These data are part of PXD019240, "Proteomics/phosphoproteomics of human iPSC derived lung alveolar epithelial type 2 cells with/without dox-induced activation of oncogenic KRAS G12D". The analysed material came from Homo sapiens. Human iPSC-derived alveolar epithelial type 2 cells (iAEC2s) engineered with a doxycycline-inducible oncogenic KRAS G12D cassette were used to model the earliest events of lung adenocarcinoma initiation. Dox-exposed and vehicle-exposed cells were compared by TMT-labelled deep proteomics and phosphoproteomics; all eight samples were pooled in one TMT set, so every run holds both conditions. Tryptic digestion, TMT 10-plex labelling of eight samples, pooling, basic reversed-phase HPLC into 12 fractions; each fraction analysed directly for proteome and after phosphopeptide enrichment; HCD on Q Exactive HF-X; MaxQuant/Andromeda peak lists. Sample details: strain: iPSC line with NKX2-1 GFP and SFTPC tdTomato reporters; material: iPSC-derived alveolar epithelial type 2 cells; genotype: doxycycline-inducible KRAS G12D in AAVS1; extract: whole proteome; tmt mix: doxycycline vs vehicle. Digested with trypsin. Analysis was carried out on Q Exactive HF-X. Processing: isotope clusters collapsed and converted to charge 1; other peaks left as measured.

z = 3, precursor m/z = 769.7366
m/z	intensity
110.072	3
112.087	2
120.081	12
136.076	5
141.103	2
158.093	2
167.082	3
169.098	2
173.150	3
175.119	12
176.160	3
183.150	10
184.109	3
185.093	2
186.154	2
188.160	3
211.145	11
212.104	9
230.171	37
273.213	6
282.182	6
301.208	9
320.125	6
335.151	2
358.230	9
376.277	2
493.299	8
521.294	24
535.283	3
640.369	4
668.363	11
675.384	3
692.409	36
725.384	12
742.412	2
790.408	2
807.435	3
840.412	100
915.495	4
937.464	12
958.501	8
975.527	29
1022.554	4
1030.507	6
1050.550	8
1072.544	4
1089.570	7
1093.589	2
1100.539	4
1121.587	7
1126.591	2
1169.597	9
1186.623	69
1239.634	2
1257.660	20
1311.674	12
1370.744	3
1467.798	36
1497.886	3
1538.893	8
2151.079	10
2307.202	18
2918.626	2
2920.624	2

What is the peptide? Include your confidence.
(+229.16)-AGYFGDPLAPNPADK(+229.16)C(+57.02)R
Chance of being right: 99%

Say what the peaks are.
  175.12 y1
  335.15 y2
  692.41 y3
  807.44 y4
  975.53 y6
  1089.57 y7
  1186.62 y8
  1257.66 y9
  1370.74 y10
  1467.80 y11
  301.21 b1
  358.23 b2
  521.29 b3
  668.36 b4
  725.38 b5
  840.41 b6
  937.46 b7
  1050.55 b8
  1121.59 b9
  158.09 y1-NH3
  675.38 y3-NH3
  790.41 y4-NH3
  958.50 y6-NH3
  1072.54 y7-NH3
  1169.60 y8-NH3
  273.21 a1
  493.30 a3
  640.37 a4
  1022.55 a8
  1093.59 a9
  2307.20 prec
  141.10 internal-AP-CO
  169.10 internal-AP
  183.15 internal-PL-CO
  184.11 internal-PN-CO
  211.15 internal-PL
  212.10 internal-PN
  282.18 internal-PLA
  320.13 internal-FGD
  112.09 Imm-R-NH3
  120.08 Imm-F
  136.08 Imm-Y
  230.17 intact tag

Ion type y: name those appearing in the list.
y1, y2, y3, y4, y6, y7, y8, y9, y10 and y11.

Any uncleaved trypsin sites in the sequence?
Missed cleavages: 1; C-terminal to K15.

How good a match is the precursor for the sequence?
The computed m/z is 769.7367; the error is therefore -0.2 ppm.